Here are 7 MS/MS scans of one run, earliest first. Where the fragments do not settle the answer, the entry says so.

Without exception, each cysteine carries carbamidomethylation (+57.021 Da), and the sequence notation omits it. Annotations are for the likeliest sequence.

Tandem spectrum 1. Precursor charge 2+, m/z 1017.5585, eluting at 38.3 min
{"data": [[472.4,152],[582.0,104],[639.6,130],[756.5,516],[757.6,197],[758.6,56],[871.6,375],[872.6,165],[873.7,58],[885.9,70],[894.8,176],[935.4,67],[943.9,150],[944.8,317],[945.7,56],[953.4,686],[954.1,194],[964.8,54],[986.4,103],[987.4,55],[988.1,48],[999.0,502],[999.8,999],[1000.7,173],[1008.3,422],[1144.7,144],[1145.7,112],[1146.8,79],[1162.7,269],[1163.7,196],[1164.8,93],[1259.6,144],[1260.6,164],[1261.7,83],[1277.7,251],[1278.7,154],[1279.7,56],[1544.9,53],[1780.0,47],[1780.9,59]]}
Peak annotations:
472.4 y(4)
756.5 y(7)
871.6 y(8)
986.4 y(9)
1780.0 y(16)
1162.7 b(10)
582.0 b(10)²⁺
1277.7 b(11)
639.6 b(11)²⁺
894.8 b(16)²⁺
943.9 b(17)²⁺
1144.7 b(10)-H2O
1259.6 b(11)-H2O
1260.6 b(11)-NH3
1544.9 b(14)-NH3
1008.3 prec-H2O²⁺
757.6 y(7) isotope
872.6 y(8) isotope
987.4 y(9) isotope
1163.7 b(10) isotope
1261.7 b(11)-NH3 isotope
1278.7 b(11) isotope
1780.9 y(16) isotope
Best hit: RPLRPQVVTDDGQVPEVK isolated at M+1, 0.90
Monoisotopic mass: 2032.1065 Da
Measured neutral mass: 2033.102 Da (M+1 peak)

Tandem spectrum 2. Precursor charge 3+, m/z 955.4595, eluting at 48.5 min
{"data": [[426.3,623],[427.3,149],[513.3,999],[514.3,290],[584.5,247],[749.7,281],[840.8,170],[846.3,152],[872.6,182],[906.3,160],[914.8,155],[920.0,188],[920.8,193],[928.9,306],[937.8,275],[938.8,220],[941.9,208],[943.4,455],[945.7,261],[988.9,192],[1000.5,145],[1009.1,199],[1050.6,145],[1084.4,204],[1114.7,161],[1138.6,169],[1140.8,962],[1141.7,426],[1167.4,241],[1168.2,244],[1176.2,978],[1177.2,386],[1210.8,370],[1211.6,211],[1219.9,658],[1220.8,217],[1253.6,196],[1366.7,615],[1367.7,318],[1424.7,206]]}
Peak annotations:
426.3 y(4)
513.3 y(5)
584.5 y(6)
749.7 y(15)²⁺
1138.6 b(12)
1253.6 b(13)
1366.7 b(14)
1084.4 b(22)²⁺
1140.8 b(23)²⁺
1176.2 b(24)²⁺
1219.9 b(25)²⁺
1167.4 b(24)-H2O²⁺
1210.8 b(25)-H2O²⁺
1050.6 y(10)-H2O or b(11)-NH3
427.3 y(4) isotope
514.3 y(5) isotope
1367.7 b(14) isotope
Best hit: LPSGPTEAEGQADLGPSTSEQNLASPGPR isolated at M+1, 0.25; alternatively LPSGPTEAEGQADLGPSTSEQN[+0.9840]LASPGPR, 0.15; alternatively LPSGPTEAEGQADLGPSTSEQ[+0.9840]NLASPGPR, 0.10
Measured neutral mass: 2863.357 Da (M+1 peak)

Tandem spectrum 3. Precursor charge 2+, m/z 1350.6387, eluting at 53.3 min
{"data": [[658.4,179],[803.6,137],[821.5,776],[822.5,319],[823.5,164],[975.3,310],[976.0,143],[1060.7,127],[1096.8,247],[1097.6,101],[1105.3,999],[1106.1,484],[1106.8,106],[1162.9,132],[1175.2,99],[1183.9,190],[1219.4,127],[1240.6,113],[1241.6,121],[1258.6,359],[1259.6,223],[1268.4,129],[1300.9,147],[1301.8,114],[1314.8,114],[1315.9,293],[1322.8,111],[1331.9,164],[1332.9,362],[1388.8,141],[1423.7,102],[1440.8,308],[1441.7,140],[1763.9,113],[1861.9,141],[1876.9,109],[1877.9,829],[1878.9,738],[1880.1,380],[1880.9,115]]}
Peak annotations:
658.4 y(6)
821.5 y(7)
1441.7 y(13)
1258.6 b(11)
1763.9 b(16)
1423.7 y(13)-H2O
1240.6 b(11)-H2O
1241.6 b(11)-NH3
1861.9 b(17)-NH3
822.5 y(7) isotope
1259.6 b(11) isotope
Best hit: FNIDGNNERPTPPPN[+0.9840]VDYPLDGEK isolated at M+1, 0.75
Measured neutral mass: 2699.263 Da (M+1 peak)

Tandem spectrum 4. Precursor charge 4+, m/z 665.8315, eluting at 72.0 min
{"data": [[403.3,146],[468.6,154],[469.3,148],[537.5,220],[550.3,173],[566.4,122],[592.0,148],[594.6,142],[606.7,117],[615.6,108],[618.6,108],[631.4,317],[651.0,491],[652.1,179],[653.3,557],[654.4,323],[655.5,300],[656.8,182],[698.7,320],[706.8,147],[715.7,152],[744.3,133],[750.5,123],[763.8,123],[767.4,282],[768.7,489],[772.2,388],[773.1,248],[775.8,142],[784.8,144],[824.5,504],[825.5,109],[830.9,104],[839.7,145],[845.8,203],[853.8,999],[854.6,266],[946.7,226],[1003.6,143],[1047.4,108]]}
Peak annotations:
403.3 y(3)
566.4 y(4)
653.3 y(5)
767.4 y(6)
615.6 y(9)²⁺
772.2 b(14)²⁺
853.8 b(15)²⁺
Best hit: GIIQHAPN[+0.9840]LENIELYWNSYNNR isolated at M+1, 0.20; alternatively GIIQHAPNLENIELYWNSYNNR isolated at M+2, 0.20; alternatively GIIQ[+0.9840]HAPNLENIELYWNSYNNR isolated at M+1, 0.20; alternatively GIIQHAPNLEN[+0.9840]IELYWNSYNNR isolated at M+1, 0.20
The 1 Da shift has two readings: isotope or deamidation.
Measured neutral mass: 2659.297 Da (M+1 peak)

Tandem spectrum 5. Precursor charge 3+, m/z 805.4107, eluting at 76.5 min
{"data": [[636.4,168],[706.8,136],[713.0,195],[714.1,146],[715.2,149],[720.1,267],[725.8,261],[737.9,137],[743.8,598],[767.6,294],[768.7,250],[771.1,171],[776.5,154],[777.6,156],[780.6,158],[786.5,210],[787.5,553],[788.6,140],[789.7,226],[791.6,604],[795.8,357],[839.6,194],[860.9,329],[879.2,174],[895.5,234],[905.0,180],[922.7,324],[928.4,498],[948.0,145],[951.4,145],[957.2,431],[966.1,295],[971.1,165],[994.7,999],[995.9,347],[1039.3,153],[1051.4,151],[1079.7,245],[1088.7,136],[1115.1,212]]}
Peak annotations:
879.2 y(16)²⁺
922.7 y(17)²⁺
966.1 y(18)²⁺
994.7 y(19)²⁺
1079.7 y(21)²⁺
1115.1 y(22)²⁺
743.8 y(22)³⁺
767.6 y(23)³⁺
1051.4 b(12) or y(20)²⁺
Best hit: IAAGLGSSYSGSMLLFDGLGGHFR isolated at M+1, 0.85
Monoisotopic mass: 2412.1896 Da
Measured neutral mass: 2413.210 Da (M+1 peak)

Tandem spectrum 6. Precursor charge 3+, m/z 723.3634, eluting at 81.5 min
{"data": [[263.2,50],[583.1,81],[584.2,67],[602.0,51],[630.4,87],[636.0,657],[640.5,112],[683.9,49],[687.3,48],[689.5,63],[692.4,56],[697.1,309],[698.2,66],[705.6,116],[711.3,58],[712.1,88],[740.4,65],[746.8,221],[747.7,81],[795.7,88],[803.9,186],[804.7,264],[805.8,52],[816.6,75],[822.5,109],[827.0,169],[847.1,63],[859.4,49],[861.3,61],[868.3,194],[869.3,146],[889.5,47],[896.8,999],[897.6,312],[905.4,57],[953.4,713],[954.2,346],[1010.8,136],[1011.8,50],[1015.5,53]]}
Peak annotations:
583.1 y(10)²⁺
640.5 y(11)²⁺
697.1 y(12)²⁺
746.8 y(13)²⁺
803.9 y(14)²⁺
868.3 y(15)²⁺
896.8 y(16)²⁺
953.4 y(17)²⁺
636.0 y(17)³⁺
1010.8 y(18)²⁺
263.2 b(2)
889.5 b(8)
Best hit: FDLGQ[+0.9840]DVIDFTGHSLALYR, 0.90
Monoisotopic mass: 2167.0586 Da
Measured neutral mass: 2167.068 Da

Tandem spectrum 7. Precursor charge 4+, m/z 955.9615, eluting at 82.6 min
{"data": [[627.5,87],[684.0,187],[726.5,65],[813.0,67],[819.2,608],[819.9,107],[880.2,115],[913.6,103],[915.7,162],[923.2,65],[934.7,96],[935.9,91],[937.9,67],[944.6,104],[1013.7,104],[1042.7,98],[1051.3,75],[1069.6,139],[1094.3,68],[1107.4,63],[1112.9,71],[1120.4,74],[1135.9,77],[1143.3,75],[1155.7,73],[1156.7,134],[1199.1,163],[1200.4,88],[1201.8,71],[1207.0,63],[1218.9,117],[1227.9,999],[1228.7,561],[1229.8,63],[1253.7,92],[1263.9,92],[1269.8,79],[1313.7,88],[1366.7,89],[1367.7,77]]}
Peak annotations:
1107.4 y(20)²⁺
1135.9 y(21)²⁺
1227.9 y(23)²⁺
819.2 y(23)³⁺
1253.7 b(12)
627.5 b(12)²⁺
1366.7 b(13)
684.0 b(13)²⁺
1112.9 b(21)²⁺
1218.9 y(23)-H2O²⁺
913.6 b(8) or y(26)³⁺
1367.7 b(13) isotope
Best hit: VEMEDAHTAVIGLPSGLETWSFFAVYDGHAGSQVAK isolated at M+1, 0.25; alternatively VEMEDAHTAVIGLPSGLETWSFFAVYDGHAGSQ[+0.9840]VAK, 0.20
The 1 Da shift has two readings: isotope or deamidation.
Measured neutral mass: 3819.817 Da (M+1 peak)

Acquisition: The sample analysed here came from Mus musculus. Sample details: run type: fraction series; material: brain; extract: whole proteome, in-gel tryptic digest; fraction: 8. Protease: trypsin. Spectra from LTQ Orbitrap, fragmentation method CID. Fragments were measured at unit resolution, so match them within 0.5 m/z.